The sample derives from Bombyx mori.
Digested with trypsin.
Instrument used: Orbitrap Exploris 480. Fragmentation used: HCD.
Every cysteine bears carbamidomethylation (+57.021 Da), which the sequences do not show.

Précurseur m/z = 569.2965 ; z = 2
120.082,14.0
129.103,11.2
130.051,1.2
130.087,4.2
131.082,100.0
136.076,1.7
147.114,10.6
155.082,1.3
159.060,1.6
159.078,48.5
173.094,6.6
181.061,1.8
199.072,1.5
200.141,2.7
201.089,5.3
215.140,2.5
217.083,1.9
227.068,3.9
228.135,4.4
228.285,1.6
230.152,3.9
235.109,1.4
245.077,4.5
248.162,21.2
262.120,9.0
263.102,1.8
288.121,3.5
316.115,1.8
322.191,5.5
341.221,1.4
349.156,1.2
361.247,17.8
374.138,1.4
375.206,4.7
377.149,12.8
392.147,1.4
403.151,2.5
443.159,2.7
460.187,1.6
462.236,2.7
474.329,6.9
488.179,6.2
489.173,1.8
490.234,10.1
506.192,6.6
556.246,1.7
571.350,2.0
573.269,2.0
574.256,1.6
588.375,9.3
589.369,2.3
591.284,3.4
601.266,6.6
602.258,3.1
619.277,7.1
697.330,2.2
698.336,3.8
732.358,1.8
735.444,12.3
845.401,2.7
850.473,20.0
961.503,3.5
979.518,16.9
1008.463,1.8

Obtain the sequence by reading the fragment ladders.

A neutral mass of 1136.578 Da follows from the precursor at m/z 569.2965 with charge 2+.

With water plus a proton (19.018) as the starting point, the y ladder from the C-terminus reads:
y1 147.114: +128.096 = K
y2 248.162: +101.048 = T
y3 361.247: +113.085 = L/I
y4 474.329: +113.082 = L/I
y5 588.375: +114.046 = N
y6 735.444: +147.069 = F
y7 850.473: +115.029 = D
y8 979.518: +129.045 = E
MH+ minus the last y ion: 158.07 = a gap, perhaps A + S, or G + T

b-ion ladder, read starting at the N-terminus, from a single proton (1.007):
b2 159.078: +158.071 = a gap, perhaps A + S, or G + T
b3 288.121: +129.043 = E
b4 403.151: +115.030 = D

These singly charged ions give only part of the sequence: {158.071}EDFNLLTK. Read L as L or I.

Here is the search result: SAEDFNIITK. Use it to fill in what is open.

Gap 158.071 -> SA (158.069)
Peptide mass: 1136.571 Da (calculated).

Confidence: very strong
Peak labels: 147.114 (y1) | 248.162 (y2) | 361.247 (y3) | 474.329 (y4) | 588.375 (y5) | 735.444 (y6) | 850.473 (y7) | 979.518 (y8) | 159.078 (b2) | 288.121 (b3) | 403.151 (b4) | 129.103 (y1-H2O) | 130.087 (y1-NH3) | 230.152 (y2-H2O) | 571.350 (y5-NH3) | 961.503 (y8-H2O) | 131.082 (a2) | 173.094 (internal AE-CO) | 200.141 (internal NI-CO) | 201.089 (internal AE) | 215.140 (internal IT) | 217.083 (internal ED-CO) | 227.068 (internal ED-H2O) | 228.135 (internal NI) | 235.109 (internal DF-CO) | 245.077 (internal ED) | 262.120 (internal FN) | 263.102 (internal DF) | 316.115 (internal AED) | 341.221 (internal NII) | 374.138 (internal EDF-H2O) | 375.206 (internal FNI) | 377.149 (internal DFN) | 392.147 (internal EDF) | 490.234 (internal DFNI) | 506.192 (internal EDFN) | 120.082 (imm. F)